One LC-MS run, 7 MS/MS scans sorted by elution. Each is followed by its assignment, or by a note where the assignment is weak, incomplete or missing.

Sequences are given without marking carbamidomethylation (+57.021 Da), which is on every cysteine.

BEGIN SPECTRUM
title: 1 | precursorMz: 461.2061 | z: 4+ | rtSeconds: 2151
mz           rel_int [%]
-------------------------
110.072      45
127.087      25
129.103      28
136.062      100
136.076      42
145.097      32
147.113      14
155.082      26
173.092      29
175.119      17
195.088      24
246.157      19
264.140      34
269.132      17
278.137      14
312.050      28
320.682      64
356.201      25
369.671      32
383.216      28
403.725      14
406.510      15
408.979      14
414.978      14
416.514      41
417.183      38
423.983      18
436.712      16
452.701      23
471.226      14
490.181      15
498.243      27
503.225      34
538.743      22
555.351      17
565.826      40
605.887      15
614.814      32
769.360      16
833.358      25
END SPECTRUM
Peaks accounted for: 175.12 y1, 246.16 y2, 383.22 y3, 498.24 y4, 833.36 y7, 417.18 y7 2+, 452.70 y8 2+, 503.23 y9 2+, 538.74 y10 2+, 195.09 b2, 490.18 b4, 769.36 y7-CH4SO, 471.23 y9-CH4SO 2+, 278.14 b5-H3PO4 2+, 436.71 parent-H3PO4 4+, 110.07 Imm-H, 136.08 Imm-Y
Best match: HGS[+79.9663]KYLATASTM[+15.9949]DHAR (confidence 0.95); alternatively HGSKY[+79.9663]LATASTM[+15.9949]DHAR (confidence 0.05)
The peaks do not settle the modification site.
Theoretical neutral mass: 1840.7927 Da; Cleavages seen: 10 of 15; Source protein: Myelin basic protein (MBP, P02686); Location: 144-159; Neutral mass: 1840.795 Da

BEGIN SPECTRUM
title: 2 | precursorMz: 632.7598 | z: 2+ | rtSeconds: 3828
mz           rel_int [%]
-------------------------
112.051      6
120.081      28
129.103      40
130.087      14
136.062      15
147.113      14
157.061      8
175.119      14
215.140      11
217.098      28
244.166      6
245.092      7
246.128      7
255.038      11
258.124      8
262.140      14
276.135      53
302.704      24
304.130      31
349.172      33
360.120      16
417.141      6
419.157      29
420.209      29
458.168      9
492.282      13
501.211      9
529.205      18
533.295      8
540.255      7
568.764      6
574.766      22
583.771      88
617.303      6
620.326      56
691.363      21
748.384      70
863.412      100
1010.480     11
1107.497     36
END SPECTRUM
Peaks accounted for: 147.11 y1, 262.14 y2, 349.17 y3, 420.21 y4, 533.30 y5, 620.33 y6, 691.36 y7, 748.38 y8, 863.41 y9, 1010.48 y10, 255.04 b2, 129.10 y1-H2O, 130.09 y1-NH3, 540.26 y11-H3PO4 2+, 157.06 b2-H3PO4, 304.13 b3-H3PO4, 419.16 b4-H3PO4, 583.77 parent-H3PO4 2+, 120.08 Imm-F
Best match: SS[+79.9663]FDGASLASDK (confidence 0.90); alternatively S[+79.9663]SFDGASLASDK (confidence 0.10)
The peaks do not settle the modification site.
Theoretical neutral mass: 1263.5020 Da; Cleavages seen: 10 of 11; Source protein: GRAM domain-containing protein 2B (GRAMD2B, Q96HH9); Location: 71-82; Neutral mass: 1263.505 Da

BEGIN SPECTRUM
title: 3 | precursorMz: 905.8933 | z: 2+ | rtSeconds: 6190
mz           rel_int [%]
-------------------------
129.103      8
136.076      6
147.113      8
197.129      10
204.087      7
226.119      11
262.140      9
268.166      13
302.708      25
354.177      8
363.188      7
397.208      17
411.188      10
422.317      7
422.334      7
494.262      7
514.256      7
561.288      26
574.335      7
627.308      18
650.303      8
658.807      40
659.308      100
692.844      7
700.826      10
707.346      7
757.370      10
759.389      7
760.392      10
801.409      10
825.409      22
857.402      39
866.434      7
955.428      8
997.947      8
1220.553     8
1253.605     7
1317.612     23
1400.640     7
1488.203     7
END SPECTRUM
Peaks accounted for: 147.11 y1, 262.14 y2, 363.19 y3, 561.29 y5, 759.39 y7, 658.81 y12 2+, 129.10 y1-H2O, 397.21 b4-H3PO4, 494.26 b5-H3PO4, 411.19 int(PPTD)
Best match: [+42.0106]-SALT[+79.9663]PPTDM[+15.9949]PTPTTDK (confidence 0.85); alternatively [+42.0106]-S[+79.9663]ALTPPTDM[+15.9949]PTPTTDK (confidence 0.05)
The peaks do not settle the modification site.
Theoretical neutral mass: 1809.7744 Da; Cleavages seen: 6 of 15; Source protein: Protein RUFY3 (RUFY3, Q7L099); Location: 2-17; Neutral mass: 1809.772 Da

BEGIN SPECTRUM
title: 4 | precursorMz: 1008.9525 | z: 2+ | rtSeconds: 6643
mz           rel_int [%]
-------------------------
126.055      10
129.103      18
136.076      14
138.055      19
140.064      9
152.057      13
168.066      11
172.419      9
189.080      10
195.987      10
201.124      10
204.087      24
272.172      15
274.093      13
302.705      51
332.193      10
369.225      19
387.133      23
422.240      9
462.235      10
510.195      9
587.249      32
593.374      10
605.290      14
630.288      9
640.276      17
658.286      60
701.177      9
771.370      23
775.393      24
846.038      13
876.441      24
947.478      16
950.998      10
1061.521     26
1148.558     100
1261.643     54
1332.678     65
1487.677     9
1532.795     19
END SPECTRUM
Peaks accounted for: 332.19 y4, 605.29 y7, 775.39 y9, 876.44 y10, 947.48 y11, 1061.52 y12, 1148.56 y13, 1261.64 y14, 1332.68 y15, 1532.80 y17, 129.10 y1-H2O, 201.12 y2-NH3, 387.13 b4-H3PO4, 587.25 b6-H3PO4, 658.29 b7-H3PO4, 771.37 b8-H3PO4
Best match: GS[+79.9663]MESLALSNATGLSADGGAK (confidence 0.95)
Theoretical neutral mass: 2015.8871 Da; Cleavages seen: 10 of 20; Source protein: Prickle-like protein 2 (PRICKLE2, Q7Z3G6); Location: 542-562; Neutral mass: 2015.890 Da

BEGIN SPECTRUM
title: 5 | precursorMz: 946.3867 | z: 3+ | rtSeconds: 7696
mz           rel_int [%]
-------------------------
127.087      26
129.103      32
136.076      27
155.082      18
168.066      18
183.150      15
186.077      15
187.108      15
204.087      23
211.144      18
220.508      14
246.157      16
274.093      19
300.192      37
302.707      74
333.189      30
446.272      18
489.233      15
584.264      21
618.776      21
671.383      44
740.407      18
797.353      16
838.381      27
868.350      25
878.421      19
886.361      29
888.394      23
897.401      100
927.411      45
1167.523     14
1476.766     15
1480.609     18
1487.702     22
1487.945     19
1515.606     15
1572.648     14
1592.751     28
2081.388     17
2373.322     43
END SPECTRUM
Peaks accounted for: 246.16 y2, 333.19 y3, 446.27 y4, 671.38 y6, 838.38 y7, 1167.52 y10, 584.26 y10 2+, 155.08 b2, 886.36 b9, 740.41 y7-H3PO4, 618.78 y11-H3PO4 2+, 1480.61 y13-H3PO4, 797.35 y14-H3PO4 2+, 927.41 y16-H3PO4 2+, 868.35 b9-H2O, 1572.65 b15-H3PO4, 127.09 a2, 489.23 int(PYID), 136.08 Imm-Y
Best match: GPPEGSETMPYIDES[+79.9663]PTMS[+79.9663]PQLSAR (confidence 0.90)
Theoretical neutral mass: 2836.1374 Da; Cleavages seen: 8 of 24; Source protein: Active breakpoint cluster region-related protein (ABR, Q12979); Location: 39-63; Neutral mass: 2836.138 Da

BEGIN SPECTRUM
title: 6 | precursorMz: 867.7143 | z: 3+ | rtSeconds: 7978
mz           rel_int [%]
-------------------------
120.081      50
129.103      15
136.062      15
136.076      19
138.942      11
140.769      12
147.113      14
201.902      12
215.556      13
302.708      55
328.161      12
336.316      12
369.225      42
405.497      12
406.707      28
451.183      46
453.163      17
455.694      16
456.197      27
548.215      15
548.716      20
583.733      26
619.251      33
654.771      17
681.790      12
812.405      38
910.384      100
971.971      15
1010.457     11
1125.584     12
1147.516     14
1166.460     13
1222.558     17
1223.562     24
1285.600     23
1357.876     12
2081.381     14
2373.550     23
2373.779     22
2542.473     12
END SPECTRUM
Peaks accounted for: 369.23 y3, 910.38 y8, 455.69 y8 2+, 1222.56 y12, 548.22 b10 2+, 1166.46 b11, 583.73 b11 2+, 619.25 b12 2+, 654.77 b13 2+, 812.41 y8-H3PO4, 406.71 y8-H3PO4 2+, 120.08 Imm-F, 136.08 Imm-Y, 548.72 b10 2+ 13C, 1223.56 y12 13C
Best match: SHSFDMGDFAAAAAGGVVPGGYS[+79.9663]PPR (confidence 0.90)
Theoretical neutral mass: 2600.1155 Da; Cleavages seen: 7 of 25; Source protein: Leucine-rich repeat and fibronectin type-III domain-containing protein 2 (LRFN2, Q9ULH4); Location: 721-746; Neutral mass: 2600.121 Da

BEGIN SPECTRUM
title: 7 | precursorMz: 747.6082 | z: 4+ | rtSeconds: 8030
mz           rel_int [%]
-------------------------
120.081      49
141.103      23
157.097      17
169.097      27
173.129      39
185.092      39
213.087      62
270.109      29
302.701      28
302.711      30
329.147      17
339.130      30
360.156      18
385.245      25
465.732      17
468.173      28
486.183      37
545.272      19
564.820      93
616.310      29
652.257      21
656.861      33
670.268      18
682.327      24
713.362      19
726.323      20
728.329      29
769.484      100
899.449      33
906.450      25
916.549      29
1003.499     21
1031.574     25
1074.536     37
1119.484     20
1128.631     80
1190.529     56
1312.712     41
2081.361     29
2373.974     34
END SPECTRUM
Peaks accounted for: 769.48 y7, 385.25 y7 2+, 916.55 y8, 1031.57 y9, 1128.63 y10, 564.82 y10 2+, 1312.71 y12, 656.86 y12 2+, 899.45 y17 2+, 169.10 b2, 1119.48 b12, 1190.53 b13, 616.31 b7-H3PO4, 713.36 b8-H3PO4, 141.10 a2, 157.10 int(PS-CO), 185.09 int(PS), 213.09 int(PD), 270.11 int(PDG), 360.16 int(PDF), 486.18 int(PDGSE), 120.08 Imm-F
Best match: APPPPSS[+79.9663]PPPGGAPDGSEPSPDFPALLVEK (confidence 0.75); alternatively APPPPS[+79.9663]SPPPGGAPDGSEPSPDFPALLVEK (confidence 0.15)
The peaks do not settle the modification site.
Source protein: Phosphatidylinositol 3-kinase regulatory subunit beta (PIK3R2, O00459); Location: 257-286; Neutral mass: 2986.404 Da

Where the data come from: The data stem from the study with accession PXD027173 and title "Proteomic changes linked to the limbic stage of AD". The sample was sourced from Homo sapiens. Postmortem brain regions affected in the limbic stage of Alzheimer's disease (Braak III-IV) were compared with control brains by global proteomics, acetylation stoichiometry and phosphoproteomics. The regions are total hippocampus, CA1, entorhinal cortex and perirhinal cortex. Only 7 runs are deposited here, all from Alzheimer's disease tissue, mostly phosphoproteome runs. Conditions of this sample: material: brain tissue, hippocampal formation; clinical group: Alzheimer's disease (Braak stage III-IV); extract: Fe(III)-IMAC phosphopeptide enrichment. Digestion enzyme: trypsin. Instrument used: Q Exactive HF. Fragmentation used: HCD.